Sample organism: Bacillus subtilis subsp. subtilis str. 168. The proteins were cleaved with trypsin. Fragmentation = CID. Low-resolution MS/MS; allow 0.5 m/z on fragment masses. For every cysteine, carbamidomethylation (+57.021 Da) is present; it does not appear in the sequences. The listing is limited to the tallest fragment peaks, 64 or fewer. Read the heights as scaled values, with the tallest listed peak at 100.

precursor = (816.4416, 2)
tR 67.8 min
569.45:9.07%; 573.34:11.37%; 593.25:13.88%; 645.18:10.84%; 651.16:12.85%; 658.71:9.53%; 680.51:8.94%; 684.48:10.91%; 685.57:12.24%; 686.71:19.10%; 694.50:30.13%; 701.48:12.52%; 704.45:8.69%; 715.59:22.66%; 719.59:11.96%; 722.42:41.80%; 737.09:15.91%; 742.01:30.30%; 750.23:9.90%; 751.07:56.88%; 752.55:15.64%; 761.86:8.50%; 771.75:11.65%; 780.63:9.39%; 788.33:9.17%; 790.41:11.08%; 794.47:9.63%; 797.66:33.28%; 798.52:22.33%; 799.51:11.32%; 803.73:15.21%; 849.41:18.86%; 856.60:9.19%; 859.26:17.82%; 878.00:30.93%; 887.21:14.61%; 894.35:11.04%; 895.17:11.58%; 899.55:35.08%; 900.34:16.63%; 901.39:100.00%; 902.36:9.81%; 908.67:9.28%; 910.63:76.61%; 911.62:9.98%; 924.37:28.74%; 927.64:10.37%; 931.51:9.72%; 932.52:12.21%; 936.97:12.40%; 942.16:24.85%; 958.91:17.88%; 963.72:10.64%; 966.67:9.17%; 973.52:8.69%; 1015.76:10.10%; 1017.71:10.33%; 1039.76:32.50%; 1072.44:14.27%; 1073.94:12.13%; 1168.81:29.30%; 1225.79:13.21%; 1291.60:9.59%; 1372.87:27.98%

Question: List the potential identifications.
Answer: KIVLDDLIEEGFGAL
Confidence in the match: very strong, 99%

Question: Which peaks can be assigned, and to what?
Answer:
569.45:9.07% [b5+]; 573.34:11.37% [?]; 593.25:13.88% [?]; 645.18:10.84% [?]; 651.16:12.85% [?]; 658.71:9.53% [?]; 680.51:8.94% [?]; 684.48:10.91% [b6+]; 685.57:12.24% [?]; 686.71:19.10% [?]; 694.50:30.13% [?]; 701.48:12.52% [?]; 704.45:8.69% [y7-H2O+]; 715.59:22.66% [?]; 719.59:11.96% [?]; 722.42:41.80% [y7+]; 737.09:15.91% [?]; 742.01:30.30% [?]; 750.23:9.90% [?]; 751.07:56.88% [b14++]; 752.55:15.64% [?]; 761.86:8.50% [?]; 771.75:11.65% [?]; 780.63:9.39% [b7-NH3+]; 788.33:9.17% [?]; 790.41:11.08% [?]; 794.47:9.63% [?]; 797.66:33.28% [b7+]; 798.52:22.33% [?]; 799.51:11.32% [?]; 803.73:15.21% [?]; 849.41:18.86% [?]; 856.60:9.19% [?]; 859.26:17.82% [?]; 878.00:30.93% [?]; 887.21:14.61% [?]; 894.35:11.04% [?]; 895.17:11.58% [?]; 899.55:35.08% [?]; 900.34:16.63% [?]; 901.39:100.00% [?]; 902.36:9.81% [?]; 908.67:9.28% [?]; 910.63:76.61% [b8+]; 911.62:9.98% [b8+ isotope]; 924.37:28.74% [?]; 927.64:10.37% [?]; 931.51:9.72% [?]; 932.52:12.21% [?]; 936.97:12.40% [?]; 942.16:24.85% [?]; 958.91:17.88% [?]; 963.72:10.64% [?]; 966.67:9.17% [?]; 973.52:8.69% [?]; 1015.76:10.10% [?]; 1017.71:10.33% [?]; 1039.76:32.50% [b9+]; 1072.44:14.27% [?]; 1073.94:12.13% [?]; 1168.81:29.30% [b10+]; 1225.79:13.21% [b11+]; 1291.60:9.59% [?]; 1372.87:27.98% [b12+]

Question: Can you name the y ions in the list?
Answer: y7.

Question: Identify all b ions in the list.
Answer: b5, b6, b7, b8, b9, b10, b11, b12 and b14.